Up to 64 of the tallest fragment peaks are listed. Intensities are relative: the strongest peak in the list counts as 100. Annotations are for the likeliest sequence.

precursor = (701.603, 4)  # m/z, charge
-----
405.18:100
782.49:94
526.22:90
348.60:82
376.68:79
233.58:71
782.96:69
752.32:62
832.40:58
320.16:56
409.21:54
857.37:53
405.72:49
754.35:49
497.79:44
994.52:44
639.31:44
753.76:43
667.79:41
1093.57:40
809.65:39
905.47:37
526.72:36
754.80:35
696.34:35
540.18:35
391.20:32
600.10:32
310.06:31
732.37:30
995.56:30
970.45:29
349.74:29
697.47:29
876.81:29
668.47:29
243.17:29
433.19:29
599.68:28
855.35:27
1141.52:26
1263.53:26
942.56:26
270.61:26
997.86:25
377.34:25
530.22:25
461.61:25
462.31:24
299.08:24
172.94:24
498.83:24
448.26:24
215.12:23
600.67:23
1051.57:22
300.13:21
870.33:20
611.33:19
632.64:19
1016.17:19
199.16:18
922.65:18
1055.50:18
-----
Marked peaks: no assignments
ID: unassigned

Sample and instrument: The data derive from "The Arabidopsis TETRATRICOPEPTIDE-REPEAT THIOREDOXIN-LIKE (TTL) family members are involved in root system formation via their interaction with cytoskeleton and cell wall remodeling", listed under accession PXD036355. Species sampled: Arabidopsis thaliana. The sample: material: seedlings (2-week-old); extract: anti-GFP immunoprecipitate. Digested with trypsin. For these measurements the instrument was Orbitrap Fusion. Fragment tolerance: 0.5 m/z.